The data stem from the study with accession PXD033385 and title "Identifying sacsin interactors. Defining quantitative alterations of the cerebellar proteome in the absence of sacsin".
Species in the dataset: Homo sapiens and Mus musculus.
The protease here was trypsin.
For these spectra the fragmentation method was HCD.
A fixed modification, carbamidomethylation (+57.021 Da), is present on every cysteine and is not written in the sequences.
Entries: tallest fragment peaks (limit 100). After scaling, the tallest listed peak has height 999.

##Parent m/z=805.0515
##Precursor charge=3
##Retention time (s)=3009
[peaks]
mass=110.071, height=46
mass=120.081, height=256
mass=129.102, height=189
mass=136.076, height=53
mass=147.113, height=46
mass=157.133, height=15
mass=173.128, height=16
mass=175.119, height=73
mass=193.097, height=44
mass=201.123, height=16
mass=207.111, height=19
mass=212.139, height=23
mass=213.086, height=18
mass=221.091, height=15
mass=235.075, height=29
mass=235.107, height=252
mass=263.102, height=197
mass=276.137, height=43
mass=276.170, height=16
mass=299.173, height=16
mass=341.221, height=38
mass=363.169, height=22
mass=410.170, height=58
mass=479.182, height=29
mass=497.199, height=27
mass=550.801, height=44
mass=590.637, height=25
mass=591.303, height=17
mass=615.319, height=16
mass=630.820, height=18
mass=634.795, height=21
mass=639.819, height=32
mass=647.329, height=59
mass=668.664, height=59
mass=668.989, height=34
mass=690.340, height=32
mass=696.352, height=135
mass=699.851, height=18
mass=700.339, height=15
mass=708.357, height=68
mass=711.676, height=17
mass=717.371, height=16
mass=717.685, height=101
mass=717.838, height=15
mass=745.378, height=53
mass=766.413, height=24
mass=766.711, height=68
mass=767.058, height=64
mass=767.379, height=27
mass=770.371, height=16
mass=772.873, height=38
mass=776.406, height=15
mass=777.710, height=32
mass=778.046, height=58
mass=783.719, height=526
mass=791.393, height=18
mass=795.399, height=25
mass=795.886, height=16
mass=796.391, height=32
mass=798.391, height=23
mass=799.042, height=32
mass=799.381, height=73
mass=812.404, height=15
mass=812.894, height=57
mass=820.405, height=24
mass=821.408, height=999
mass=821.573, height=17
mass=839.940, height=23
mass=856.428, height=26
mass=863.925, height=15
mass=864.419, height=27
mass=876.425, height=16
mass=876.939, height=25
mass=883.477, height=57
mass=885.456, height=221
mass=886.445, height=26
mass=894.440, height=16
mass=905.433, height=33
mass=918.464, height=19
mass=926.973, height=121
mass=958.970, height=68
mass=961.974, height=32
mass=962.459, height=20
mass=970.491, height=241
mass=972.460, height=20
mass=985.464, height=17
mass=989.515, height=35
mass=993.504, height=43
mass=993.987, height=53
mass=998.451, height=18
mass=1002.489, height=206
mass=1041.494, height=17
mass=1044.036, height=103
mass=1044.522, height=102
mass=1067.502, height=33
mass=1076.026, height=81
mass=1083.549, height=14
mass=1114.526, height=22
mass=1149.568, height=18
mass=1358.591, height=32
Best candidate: DFFSM[+15.9949]KPEWENLNQSNVRR
Assignment confidence: 0.99
Alternatives: nothing close
Chemical formula: C105H157N31O33S
Precursor error: +1.9 ppm
Cleavages seen: 11 of 18
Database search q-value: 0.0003
Neutral mass: 2412.133 Da
Fragment matches:
175.119 y1
550.801 y9²⁺
615.319 y10²⁺
708.357 y11²⁺
772.873 y12²⁺
821.408 y13²⁺
885.456 y14²⁺
958.970 y15²⁺
1002.489 y16²⁺
668.664 y16³⁺
1076.026 y17²⁺
717.685 y17³⁺
1149.568 y18²⁺
766.711 y18³⁺
263.102 b2
410.170 b3
497.199 b4
856.428 y7-NH3
699.851 y11-NH3²⁺
812.404 y13-H2O²⁺
812.894 y13-NH3²⁺
876.939 y14-NH3²⁺
926.973 y15-CH4SO²⁺
970.491 y16-CH4SO²⁺
993.987 y16-NH3²⁺
1067.502 y17-NH3²⁺
235.107 a2
783.719 prec-CH4SO³⁺
799.042 prec-H2O³⁺
799.381 prec-NH3³⁺
235.075 internal SM[+15.9949]
276.137 internal M[+15.9949]K
363.169 internal SM[+15.9949]K
120.081 Imm-F